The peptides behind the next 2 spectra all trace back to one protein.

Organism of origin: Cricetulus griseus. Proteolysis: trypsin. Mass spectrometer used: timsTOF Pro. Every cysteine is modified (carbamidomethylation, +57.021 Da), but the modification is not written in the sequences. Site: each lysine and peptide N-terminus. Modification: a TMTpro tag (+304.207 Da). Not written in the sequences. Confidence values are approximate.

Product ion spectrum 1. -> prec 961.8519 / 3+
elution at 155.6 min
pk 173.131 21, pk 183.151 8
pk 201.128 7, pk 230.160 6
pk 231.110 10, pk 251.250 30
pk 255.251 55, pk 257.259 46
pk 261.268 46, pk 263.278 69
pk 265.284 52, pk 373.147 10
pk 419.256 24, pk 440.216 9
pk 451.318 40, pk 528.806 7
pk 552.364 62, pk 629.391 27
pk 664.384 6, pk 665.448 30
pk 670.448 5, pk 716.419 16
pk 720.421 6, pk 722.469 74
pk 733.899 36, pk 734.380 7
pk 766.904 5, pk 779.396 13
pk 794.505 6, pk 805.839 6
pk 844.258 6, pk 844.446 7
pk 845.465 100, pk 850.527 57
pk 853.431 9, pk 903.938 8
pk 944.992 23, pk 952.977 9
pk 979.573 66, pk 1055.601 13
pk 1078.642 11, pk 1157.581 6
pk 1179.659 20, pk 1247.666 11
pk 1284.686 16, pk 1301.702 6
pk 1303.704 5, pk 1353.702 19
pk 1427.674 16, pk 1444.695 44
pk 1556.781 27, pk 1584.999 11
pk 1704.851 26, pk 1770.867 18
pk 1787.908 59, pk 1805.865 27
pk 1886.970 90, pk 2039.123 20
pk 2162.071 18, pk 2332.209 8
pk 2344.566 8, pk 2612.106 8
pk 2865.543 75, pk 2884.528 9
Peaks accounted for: 451.318 is y1; 552.364 is y2; 665.448 is y3; 722.469 is y4; 850.527 is y6; 979.573 is y7; 1078.642 is y8; 720.421 is y11++; 419.256 is b1; 629.391 is b3; 716.419 is b4; 845.465 is b5; 1055.601 is b7; 1444.695 is b10; 1704.851 is b12; 2162.071 is b17; 1427.674 is b10-NH3; 1886.970 is b14-H2O
Candidate peptides:
1) NPLSEPLNDCIFTVEGAGLTK (very high, 99%)

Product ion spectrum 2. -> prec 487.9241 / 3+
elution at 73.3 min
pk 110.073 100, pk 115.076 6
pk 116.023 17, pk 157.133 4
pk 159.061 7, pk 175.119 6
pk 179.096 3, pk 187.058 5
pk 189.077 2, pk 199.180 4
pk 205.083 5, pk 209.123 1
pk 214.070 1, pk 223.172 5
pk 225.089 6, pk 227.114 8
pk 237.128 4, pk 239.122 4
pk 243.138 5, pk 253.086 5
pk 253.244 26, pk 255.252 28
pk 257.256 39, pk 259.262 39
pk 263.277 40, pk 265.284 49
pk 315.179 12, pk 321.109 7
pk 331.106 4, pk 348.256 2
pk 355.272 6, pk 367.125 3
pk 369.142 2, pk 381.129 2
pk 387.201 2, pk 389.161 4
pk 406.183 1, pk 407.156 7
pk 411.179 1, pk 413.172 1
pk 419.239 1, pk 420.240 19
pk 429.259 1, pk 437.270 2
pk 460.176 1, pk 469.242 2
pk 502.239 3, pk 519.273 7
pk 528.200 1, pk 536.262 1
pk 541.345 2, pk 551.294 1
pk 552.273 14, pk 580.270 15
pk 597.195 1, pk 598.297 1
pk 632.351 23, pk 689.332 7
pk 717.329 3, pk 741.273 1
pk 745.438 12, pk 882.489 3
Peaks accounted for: 175.119 is y1; 406.183 is y3; 519.273 is y4; 632.351 is y5; 745.438 is y6; 882.489 is y7; 420.240 is b1; 580.270 is b2; 717.329 is b3; 389.161 is y3-NH3; 502.239 is y4-NH3; 552.273 is a2; 689.332 is a3; 411.179 is int CHL; 110.073 is H immonium
Candidate peptides:
1) DCHLLLCAR (very high, 99%)

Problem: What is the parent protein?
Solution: Protein-glutamine gamma-glutamyltransferase 2 (Tgm2, G3GXZ0).

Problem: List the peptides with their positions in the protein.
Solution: DCHLLLCAR (504-512), NPLSEPLNDCIFTVEGAGLTK (610-630).

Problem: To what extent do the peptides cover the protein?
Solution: That is 30 of 686 residues, so 4%.